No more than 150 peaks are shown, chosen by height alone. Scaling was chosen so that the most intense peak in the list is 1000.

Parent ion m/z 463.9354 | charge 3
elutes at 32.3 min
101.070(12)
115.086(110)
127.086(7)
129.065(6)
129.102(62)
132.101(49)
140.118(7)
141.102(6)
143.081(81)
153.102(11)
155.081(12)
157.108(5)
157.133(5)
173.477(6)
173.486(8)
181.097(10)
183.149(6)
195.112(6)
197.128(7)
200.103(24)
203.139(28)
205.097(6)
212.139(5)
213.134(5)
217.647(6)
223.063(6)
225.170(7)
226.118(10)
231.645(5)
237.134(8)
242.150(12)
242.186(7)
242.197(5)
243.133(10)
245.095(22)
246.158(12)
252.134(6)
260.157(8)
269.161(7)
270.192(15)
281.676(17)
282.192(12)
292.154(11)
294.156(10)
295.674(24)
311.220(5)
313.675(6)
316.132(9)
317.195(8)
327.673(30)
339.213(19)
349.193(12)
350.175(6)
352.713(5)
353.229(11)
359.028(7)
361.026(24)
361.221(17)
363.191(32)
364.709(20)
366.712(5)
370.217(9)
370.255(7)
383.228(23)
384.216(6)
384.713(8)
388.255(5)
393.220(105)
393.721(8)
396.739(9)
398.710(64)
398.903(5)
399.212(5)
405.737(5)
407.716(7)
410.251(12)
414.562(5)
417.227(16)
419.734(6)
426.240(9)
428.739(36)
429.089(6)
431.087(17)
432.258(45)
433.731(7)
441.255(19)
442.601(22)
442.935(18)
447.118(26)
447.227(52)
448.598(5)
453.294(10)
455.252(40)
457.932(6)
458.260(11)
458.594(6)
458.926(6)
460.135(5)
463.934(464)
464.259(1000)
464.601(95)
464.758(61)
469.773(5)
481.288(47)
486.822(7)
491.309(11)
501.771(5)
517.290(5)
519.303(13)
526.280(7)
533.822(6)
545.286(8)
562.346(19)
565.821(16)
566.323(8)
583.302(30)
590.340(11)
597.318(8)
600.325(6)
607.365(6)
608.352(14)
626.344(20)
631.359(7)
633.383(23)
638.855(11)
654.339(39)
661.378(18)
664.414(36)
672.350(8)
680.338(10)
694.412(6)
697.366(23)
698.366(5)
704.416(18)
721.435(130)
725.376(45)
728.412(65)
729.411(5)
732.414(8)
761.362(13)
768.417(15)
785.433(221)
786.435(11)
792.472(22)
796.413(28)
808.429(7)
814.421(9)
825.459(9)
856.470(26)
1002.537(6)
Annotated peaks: 132.101 is y1+, 260.157 is y2+, 388.255 is y3+, 270.192 is b2+, 417.227 is b3+, 545.286 is b4+, 761.362 is b6+, 1002.537 is b8+, 501.771 is b8++, 565.821 is b9++, 242.150 is y2-H2O+, 243.133 is y2-NH3+, 127.086 is b2-NH3++, 353.229 is b3-CH4SO+, 481.288 is b4-CH4SO+, 697.366 is b6-CH4SO+, 825.459 is b7-CH4SO+, 242.197 is a2+, 517.290 is a4+, 442.601 is precursor-CH4SO+++, 457.932 is precursor-H2O+++, 458.260 is precursor-NH3+++, 463.934 is precursor+++, 101.070 is immonium Q, 442.935 is precursor-CH4SO+++ isotope, 458.594 is precursor-NH3+++ isotope, 458.926 is precursor-NH3+++ 2nd isotope, 566.323 is b9++ isotope, 698.366 is b6-CH4SO+ isotope
Ranking: {"RLM(ox)QTDKLKQL": 0.90}
Modifications: oxidation on M3
Explained intensity: 19%
Cleavages seen: 7 of 10
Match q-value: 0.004

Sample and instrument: The sample under study is from Homo sapiens. Conditions of this sample: run type: fraction series; strain: SK-N-MC expressing HLA-A*02:01; material: cells; health: Ewing sarcoma; treatment: interferon gamma; dose: 100 IU/mL; time: 24 h; extract: HLA class I peptides (bb7.2 immunoprecipitation); fraction: 7. Digestion: none; peptides measured without protease treatment. Peptides were fragmented with HCD and the spectra were recorded on Orbitrap Fusion.